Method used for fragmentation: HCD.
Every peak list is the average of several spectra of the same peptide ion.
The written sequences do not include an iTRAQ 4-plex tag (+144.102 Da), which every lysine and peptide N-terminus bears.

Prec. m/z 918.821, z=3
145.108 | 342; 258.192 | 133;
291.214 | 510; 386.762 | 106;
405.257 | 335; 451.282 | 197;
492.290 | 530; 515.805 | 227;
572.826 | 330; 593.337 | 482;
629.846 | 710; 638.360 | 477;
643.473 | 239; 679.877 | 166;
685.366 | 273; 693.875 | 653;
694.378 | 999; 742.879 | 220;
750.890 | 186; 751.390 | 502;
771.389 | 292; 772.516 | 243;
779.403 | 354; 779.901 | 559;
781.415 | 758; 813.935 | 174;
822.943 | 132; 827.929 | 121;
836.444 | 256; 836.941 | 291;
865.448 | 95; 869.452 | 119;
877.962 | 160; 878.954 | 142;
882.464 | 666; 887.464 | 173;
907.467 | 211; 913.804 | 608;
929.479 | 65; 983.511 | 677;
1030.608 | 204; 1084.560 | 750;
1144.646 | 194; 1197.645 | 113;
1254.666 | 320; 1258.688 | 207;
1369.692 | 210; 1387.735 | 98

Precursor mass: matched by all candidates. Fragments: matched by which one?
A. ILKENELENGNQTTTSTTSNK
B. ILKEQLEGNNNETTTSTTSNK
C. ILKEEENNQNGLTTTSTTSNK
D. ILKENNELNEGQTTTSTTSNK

ILKEEENNQNGLTTTSTTSNK, choice C. Per candidate, the matched b and y ions number 13 for A, 13 for B, 24 for C and 14 for D.

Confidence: confident
Peaks accounted for: 145.108 = tag ion, 258.192 = b1, 291.214 = y1, 386.762 = b4(2+), 405.257 = y2, 451.282 = b5(2+), 492.290 = y3, 515.805 = b6(2+), 572.826 = b7(2+), 593.337 = y4, 629.846 = b8(2+), 643.473 = b3, 685.366 = b9-NH3(2+), 693.875 = b9(2+), 694.378 = y5, 772.516 = b4, 779.403 = b11(2+), 779.901 = b11(2+) 13C, 781.415 = y6, 877.962 = b13-NH3(2+), 882.464 = y7, 983.511 = y8, 1030.608 = b6, 1084.560 = y9, 1144.646 = b7, 1197.645 = y10, 1254.666 = y11, 1258.688 = b8